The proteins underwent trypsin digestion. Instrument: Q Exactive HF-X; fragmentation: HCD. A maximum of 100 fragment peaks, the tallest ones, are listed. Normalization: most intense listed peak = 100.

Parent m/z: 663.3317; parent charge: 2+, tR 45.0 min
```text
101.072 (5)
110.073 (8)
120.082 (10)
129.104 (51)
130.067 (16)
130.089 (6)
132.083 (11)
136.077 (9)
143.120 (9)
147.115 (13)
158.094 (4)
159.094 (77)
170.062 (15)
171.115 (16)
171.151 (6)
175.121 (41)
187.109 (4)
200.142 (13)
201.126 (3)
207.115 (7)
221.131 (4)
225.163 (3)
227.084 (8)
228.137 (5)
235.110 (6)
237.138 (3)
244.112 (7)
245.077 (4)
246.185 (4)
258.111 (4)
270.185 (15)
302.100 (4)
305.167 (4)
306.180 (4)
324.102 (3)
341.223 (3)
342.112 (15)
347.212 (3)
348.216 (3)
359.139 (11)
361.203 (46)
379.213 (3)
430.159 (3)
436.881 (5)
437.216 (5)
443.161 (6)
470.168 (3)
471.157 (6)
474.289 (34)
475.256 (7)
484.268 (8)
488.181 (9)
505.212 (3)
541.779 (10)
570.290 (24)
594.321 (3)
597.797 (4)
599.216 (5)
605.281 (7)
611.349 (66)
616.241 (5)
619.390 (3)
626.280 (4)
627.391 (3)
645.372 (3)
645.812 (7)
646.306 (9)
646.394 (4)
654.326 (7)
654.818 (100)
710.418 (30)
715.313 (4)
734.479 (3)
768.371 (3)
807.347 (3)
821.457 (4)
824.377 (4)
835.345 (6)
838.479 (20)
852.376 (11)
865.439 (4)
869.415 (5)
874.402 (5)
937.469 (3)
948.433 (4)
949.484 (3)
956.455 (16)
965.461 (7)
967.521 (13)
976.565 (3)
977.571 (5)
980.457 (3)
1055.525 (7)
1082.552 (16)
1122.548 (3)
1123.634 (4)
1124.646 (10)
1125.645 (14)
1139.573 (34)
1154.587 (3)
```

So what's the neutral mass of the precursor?
1324.649 Da, found by subtracting 1.00728 from the m/z and multiplying the difference by 2.

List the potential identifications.
WGDEQVHIWR, near certain, 99%

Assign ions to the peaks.
ion	m/z
Q immonium	101.072
H immonium	110.073
y1-NH3	158.094
W immonium	159.094
y1	175.121
int(QV-CO)	200.142
int(QV)	228.137
int(VH)	237.138
b2	244.112
int(DE)	245.077
int(EQ)	258.111
int(GDE)	302.100
b3	359.139
y2	361.203
b4-H2O	470.168
y3	474.289
y7-H2O²⁺	475.256
y7²⁺	484.268
b4	488.181
y8²⁺	541.779
y9²⁺	570.290
y4-NH3	594.321
b5-NH3	599.216
y4	611.349
b5	616.241
precursor-H2O²⁺	654.326
precursor-NH3²⁺	654.818
y5	710.418
b6	715.313
y6-NH3	821.457
a7	824.377
b7-NH3	835.345
y6	838.479
b7	852.376
a8	937.469
b8-NH3	948.433
b8	965.461
y7	967.521
y8	1082.552
y9-NH3	1122.548
y9	1139.573

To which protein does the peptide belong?
2,3-bisphosphoglycerate-dependent phosphoglycerate mutase (gpmA, A0AB35G0W1, Leuconostoc gelidum), residues 105 to 114 (other genes whose proteins hold it: 1).

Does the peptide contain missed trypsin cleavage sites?
It has none.

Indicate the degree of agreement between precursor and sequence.
Calculation gives m/z 663.3229, hence an error of +13.3 ppm.

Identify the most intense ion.
For m/z 654.818, the assignment is precursor-NH3²⁺: the whole peptide after loss of ammonia.